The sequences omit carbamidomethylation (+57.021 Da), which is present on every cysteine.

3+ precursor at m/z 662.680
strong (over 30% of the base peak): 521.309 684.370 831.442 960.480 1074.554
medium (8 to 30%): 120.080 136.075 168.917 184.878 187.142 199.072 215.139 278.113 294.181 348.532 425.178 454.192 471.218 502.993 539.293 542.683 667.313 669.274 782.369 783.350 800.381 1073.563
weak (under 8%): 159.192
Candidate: IGDNAIDTLLEFYNLFK - 99%
Mods: none
Theoretical neutral mass: 1985.0146 Da
Explained intensity: 73%
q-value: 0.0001
Measured neutral mass: 1985.018 Da
Peptide ends: one end was not made by the enzyme
Order not fixed by the main ion series: I1-A5, I6-T8, N14-L15, F16-K17
What each peak is: 831.442 y6, 960.480 y7, 521.309 y4, 684.370 y5, 782.369 b8-H2O, 800.381 b8, 136.075 Imm-Y, 120.080 Imm-F, 783.350 b8-NH3, 215.139 internal TL, 471.218 b5, 1073.563 y8, 454.192 b5-NH3, 294.181 y2, 278.113 internal YN, 187.142 internal TL-CO

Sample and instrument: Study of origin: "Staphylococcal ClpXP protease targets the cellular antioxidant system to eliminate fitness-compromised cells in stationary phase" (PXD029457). The sample material stems from Staphylococcus aureus. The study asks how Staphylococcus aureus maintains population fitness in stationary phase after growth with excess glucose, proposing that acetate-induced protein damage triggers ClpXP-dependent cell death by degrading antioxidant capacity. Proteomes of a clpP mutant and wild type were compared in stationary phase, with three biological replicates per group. Digestion enzyme: trypsin. Acquired on Orbitrap Fusion Lumos.